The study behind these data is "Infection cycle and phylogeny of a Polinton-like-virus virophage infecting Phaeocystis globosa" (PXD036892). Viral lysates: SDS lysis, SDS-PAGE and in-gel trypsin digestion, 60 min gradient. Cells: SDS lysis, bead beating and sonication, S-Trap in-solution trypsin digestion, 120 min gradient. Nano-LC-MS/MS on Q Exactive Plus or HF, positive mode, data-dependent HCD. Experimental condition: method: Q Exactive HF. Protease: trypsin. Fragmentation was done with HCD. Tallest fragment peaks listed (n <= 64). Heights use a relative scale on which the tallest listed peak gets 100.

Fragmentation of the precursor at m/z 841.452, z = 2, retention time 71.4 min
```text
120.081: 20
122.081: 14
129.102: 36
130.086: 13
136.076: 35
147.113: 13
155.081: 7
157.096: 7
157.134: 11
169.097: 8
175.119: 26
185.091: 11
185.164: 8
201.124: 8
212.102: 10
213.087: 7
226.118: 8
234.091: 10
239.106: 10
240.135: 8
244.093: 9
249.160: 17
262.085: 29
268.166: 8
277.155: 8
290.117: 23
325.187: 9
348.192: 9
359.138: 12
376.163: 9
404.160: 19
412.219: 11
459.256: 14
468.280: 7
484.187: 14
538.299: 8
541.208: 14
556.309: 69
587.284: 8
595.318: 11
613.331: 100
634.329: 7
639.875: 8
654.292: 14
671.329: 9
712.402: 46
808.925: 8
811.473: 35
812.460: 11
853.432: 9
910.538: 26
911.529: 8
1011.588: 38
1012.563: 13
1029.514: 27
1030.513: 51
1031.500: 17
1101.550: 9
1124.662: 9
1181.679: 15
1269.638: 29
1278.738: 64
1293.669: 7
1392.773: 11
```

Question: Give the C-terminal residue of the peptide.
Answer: Lysine [K].

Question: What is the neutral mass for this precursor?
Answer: Using (m/z − 1.00728) × 2, the mass is 1680.889 Da.

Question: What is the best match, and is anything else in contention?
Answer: AAM[+15.9949]NPGLTVVVGPPGTGK, confident

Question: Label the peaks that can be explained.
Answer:
613.331,y7
556.309,y6
1278.738,y14
712.402,y8
1011.588,y11
129.102,y1-H2O
811.473,y9
262.085,internal M[+15.9949]N
910.538,y10
290.117,b3
404.160,b4
1181.679,y13
484.187,b5-NH3
541.208,b6-NH3
459.256,y5
654.292,b7-NH3
147.113,y1
130.086,y1-NH3
359.138,internal M[+15.9949]NP
1392.773,y15
595.318,y7-H2O
212.102,internal NP
234.091,internal M[+15.9949]N-CO
376.163,a4
853.432,b9-H2O
1124.662,y12
538.299,y6-H2O
201.124,internal TV
226.118,b3-CH4SO
268.166,internal PGL
639.875,y14(2+)
155.081,internal PG
468.280,internal PGLTV
157.096,internal VG

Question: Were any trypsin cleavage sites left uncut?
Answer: The peptide contains none.

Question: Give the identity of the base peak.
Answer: The peak at m/z 613.331 comes from y7, that is, the last 7 residues (GPPGTGK), charge 1+.

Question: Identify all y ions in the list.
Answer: y1, y5, y6, y7, y8, y9, y10, y11, y12, y13, y14 and y15.

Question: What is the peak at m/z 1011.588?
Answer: The peak at m/z 1011.588 is the ion y11, which here means the last 11 residues (TVVVGPPGTGK), charge 1+.